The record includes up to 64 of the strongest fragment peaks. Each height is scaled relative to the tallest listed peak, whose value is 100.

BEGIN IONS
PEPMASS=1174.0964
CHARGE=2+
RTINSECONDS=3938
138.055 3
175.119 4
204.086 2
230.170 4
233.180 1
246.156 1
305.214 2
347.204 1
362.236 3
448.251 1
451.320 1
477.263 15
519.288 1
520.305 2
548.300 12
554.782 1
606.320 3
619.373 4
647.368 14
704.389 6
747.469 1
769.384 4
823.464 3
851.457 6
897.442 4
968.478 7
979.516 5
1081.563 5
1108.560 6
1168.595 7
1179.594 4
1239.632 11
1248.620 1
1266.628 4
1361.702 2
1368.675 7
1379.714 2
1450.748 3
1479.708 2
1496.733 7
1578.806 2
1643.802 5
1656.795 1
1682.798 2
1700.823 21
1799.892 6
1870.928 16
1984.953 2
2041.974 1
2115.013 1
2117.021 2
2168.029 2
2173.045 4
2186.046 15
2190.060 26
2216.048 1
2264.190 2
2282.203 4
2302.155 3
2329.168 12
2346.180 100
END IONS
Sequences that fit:
1. (+304.21)-GDAVGFQEASLAQYSATTAR	0.99
PTMs: a TMTpro tag on the N-terminus
Calculated monoisotopic mass: 2346.1776 Da
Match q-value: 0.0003
Source protein: Protein bassoon (Bsn, O88778)
Location: 2070-2089
Measured neutral mass: 2346.178 Da
Peak annotations: {"y_1": 175.119, "y_2": 246.156, "whole tag": 305.214, "y_3": 347.204, "b_1": 362.236, "y_4": 448.251, "b_2": 477.263, "y_5": 519.288, "a_3": 520.305, "b_3": 548.300, "y_6": 606.320, "a_4": 619.373, "b_4": 647.368, "b_5": 704.389, "y_7": 769.384, "a_6": 823.464, "b_6": 851.457, "y_8": 897.442, "y_9": 968.478, "b_7": 979.516, "y_10": 1081.563, "b_8": 1108.560, "y_11": 1168.595, "b_9": 1179.594, "y_12": 1239.632, "b_10-H2O": 1248.620, "b_10": 1266.628, "b_11-H2O": 1361.702, "y_13": 1368.675, "b_11": 1379.714, "b_12": 1450.748, "y_14-NH3": 1479.708, "y_14": 1496.733, "b_13": 1578.806, "y_15": 1643.802, "y_16-H2O": 1682.798, "y_16": 1700.823, "y_17": 1799.892, "y_18": 1870.928}

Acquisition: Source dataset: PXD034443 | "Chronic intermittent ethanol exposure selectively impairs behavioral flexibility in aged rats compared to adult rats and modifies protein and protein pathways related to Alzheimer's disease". The sample was prepared from Rattus norvegicus. Conditions of this sample: material: hippocampus; time: young adult (8 weeks old at start); tmt mix: ethanol gavage and water gavage rats; fraction: 19. The digestion used trypsin. Instrument = Q Exactive HF.